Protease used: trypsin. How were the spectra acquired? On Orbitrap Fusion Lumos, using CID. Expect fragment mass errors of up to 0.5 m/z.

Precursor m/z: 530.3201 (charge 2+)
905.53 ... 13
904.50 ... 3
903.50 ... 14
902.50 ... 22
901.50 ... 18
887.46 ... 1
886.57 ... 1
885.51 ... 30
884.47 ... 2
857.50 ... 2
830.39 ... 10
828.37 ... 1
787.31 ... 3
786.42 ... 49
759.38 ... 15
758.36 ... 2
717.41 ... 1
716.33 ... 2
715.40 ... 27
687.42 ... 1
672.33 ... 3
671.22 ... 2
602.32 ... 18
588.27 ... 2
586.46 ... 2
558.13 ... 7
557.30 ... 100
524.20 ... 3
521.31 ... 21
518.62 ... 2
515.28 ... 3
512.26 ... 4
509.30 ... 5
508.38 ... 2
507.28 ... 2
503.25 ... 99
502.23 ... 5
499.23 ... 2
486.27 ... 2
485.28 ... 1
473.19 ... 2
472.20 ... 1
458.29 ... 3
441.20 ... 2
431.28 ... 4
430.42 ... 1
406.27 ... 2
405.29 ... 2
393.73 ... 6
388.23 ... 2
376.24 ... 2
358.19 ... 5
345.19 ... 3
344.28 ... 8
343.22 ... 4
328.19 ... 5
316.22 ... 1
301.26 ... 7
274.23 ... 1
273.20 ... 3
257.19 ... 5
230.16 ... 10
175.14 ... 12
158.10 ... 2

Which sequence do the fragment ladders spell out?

The neutral mass is 1058.626 Da for the 2+ precursor at m/z 530.3201.

y ladder (C-terminus first), start = water + proton (19.018):
y1 175.14: +156.12 = R
y3 345.19: +170.05 = maybe A + V, or G + L/I; order not shown
y4 458.29: +113.10 = L/I
y5 557.30: +99.01 = V
y6 672.33: +115.03 = D
y7 759.38: +87.05 = S
Spacing between the final y ion and MH+: 300.25 = A with the terminal +229.16

b ions read from the N-terminal end; the starting point is a proton (1.007):
b1 301.26: +300.25 = A with the terminal +229.16
b2 388.23: +86.97 = S
b3 503.25: +115.02 = D
b4 602.32: +99.07 = V
b5 715.40: +113.08 = L/I
b6 786.42: +71.02 = A
b7 885.51: +99.09 = V
Delta (MH+ - H2O - last b): 156.11 = R

The spectrum is assigned to [TMT6plex]-ASDVLAVR, calculated mass 1058.629 Da. Caveat: nothing in these steps tells L from I.

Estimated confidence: firm, 99%
Fragment ions: y1-NH3 (158.10), y1 (175.14), y4++ (230.16), y2-NH3 (257.19), a1 (273.20), b1 (301.26), y3-NH3 (328.19), y3 (345.19), b2 (388.23), y4 (458.29), b3 (503.25), prec-H2O++ (521.31), y5 (557.30), y5 iso1 (558.13), b4 (602.32), y6 (672.33), b5 (715.40), b5 iso1 (716.33), y7 (759.38), b6 (786.42), b6 iso1 (787.31), a7 (857.50), b7 (885.51), b7 iso1 (886.57)